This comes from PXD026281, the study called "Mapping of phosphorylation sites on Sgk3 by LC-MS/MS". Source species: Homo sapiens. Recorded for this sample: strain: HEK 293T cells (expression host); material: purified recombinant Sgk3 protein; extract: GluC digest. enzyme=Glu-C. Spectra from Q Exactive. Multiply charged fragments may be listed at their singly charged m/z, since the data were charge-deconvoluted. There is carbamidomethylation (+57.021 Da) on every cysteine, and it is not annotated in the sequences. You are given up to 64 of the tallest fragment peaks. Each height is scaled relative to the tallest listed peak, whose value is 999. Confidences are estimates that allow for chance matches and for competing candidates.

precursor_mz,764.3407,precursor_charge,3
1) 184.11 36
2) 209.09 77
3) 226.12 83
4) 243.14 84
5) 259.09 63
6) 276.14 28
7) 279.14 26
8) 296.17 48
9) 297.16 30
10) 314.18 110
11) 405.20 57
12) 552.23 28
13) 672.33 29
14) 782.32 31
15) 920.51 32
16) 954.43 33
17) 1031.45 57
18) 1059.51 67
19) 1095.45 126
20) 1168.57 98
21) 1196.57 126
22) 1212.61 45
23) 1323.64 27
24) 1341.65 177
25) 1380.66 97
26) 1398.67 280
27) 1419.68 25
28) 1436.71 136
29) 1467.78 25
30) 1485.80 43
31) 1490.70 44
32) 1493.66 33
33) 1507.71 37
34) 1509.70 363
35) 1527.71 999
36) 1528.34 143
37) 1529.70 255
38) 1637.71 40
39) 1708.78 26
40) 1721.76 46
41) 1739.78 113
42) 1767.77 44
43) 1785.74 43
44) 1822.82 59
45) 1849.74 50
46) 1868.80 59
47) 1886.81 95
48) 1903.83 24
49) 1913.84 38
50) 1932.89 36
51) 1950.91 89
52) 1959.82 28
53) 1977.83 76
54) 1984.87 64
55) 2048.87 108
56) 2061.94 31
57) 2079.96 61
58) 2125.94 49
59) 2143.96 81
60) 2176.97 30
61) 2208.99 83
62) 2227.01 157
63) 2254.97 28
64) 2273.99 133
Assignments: 405.20 = y3 +KEE, 552.23 = y4 +M[+15.9949], 782.32 = y6 +TE, 1095.45 = y9 +PTD, 1849.74 = y17, 1977.83 = y18 +K, 2048.87 = y19 +A, 2176.97 = y20 +K, 243.14 = b2 +NK, 314.18 = b3 +A, 1059.51 = b11, 1196.57 = b12 +H, 1509.70 = b15 +PTD, 1739.78 = b17 +TE, 1886.81 = b18 +M[+15.9949], 2143.96 = b20 +KE, 259.09 = y2-H2O, 1031.45 = y9-CH4SO, 1785.74 = y17-CH4SO, 1913.84 = y18-CH4SO, 1959.82 = y18-H2O, 1984.87 = y19-CH4SO, 226.12 = b2-NH3, 296.17 = b3-H2O, 297.16 = b3-NH3, 1721.76 = b17-H2O, 1822.82 = b18-CH4SO, 1868.80 = b18-H2O, 1950.91 = b19-CH4SO, 2079.96 = b20-CH4SO, 2125.94 = b20-H2O, 1168.57 = a12
Ranked matches:
1) NKAKAEASSGDHPTDTEM[+15.9949]KEE, confident, 99%
Modifications: oxidation on M18 | Calculated mass: 2290.0019 Da | Error: -0.7 ppm | Bonds covered: 10 of 20 | Organism: Homo sapiens | Precursor neutral mass: 2290.000 Da